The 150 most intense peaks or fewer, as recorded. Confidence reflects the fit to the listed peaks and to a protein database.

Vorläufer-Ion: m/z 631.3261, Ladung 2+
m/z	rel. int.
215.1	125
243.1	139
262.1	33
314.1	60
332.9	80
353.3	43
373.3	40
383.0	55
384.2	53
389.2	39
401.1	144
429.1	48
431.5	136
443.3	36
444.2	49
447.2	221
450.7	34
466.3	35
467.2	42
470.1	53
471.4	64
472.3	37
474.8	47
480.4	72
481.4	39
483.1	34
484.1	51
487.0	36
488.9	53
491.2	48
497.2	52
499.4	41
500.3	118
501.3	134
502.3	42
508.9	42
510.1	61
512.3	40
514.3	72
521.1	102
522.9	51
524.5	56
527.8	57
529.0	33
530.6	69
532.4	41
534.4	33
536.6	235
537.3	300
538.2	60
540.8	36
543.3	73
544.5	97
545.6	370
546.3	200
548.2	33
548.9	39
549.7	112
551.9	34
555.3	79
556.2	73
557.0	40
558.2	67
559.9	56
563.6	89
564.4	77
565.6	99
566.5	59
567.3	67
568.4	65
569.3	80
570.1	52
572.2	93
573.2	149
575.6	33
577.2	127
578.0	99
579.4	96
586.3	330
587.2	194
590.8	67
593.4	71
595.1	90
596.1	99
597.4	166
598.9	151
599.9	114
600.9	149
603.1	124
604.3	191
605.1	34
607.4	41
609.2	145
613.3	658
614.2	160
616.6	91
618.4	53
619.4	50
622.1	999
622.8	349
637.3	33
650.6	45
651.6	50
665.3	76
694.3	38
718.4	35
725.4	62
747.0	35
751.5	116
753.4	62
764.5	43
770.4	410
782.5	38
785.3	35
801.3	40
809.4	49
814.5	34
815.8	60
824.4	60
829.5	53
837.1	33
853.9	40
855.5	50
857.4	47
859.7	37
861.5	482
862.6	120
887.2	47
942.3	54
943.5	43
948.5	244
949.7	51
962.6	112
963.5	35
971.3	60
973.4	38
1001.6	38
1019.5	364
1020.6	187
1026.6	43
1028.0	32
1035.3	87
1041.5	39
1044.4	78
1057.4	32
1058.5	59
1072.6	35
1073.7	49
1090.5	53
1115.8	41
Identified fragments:
537.3  y5
665.3  y6
861.5  y8
431.5  y8++
948.5  y9
1019.5  y10
243.1  b2
314.1  b3
401.1  b4
597.4  b6
725.4  b7
782.5  b8
579.4  b6-H2O
215.1  a2
569.3  a6
622.1  precursor-H2O++
538.2  y5 isotope
862.6  y8 isotope
949.7  y9 isotope
1020.6  y10 isotope
Plausible peptides:
1) LEASPVQGFDAK, firm
Mass error: +2.1 ppm; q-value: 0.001; Residues whose order the peaks leave open: L1-E2, P5-V6, F9-K12

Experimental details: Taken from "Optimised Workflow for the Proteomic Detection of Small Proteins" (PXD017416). Experimental condition: organism: Bacillus subtilis; strain: 168 trp+; material: cells; extract: Arg-C digest; method: LTQ Orbitrap Elite, CID. The data were collected using CID fragmentation. MS2 resolution: low (0.5 m/z tolerance).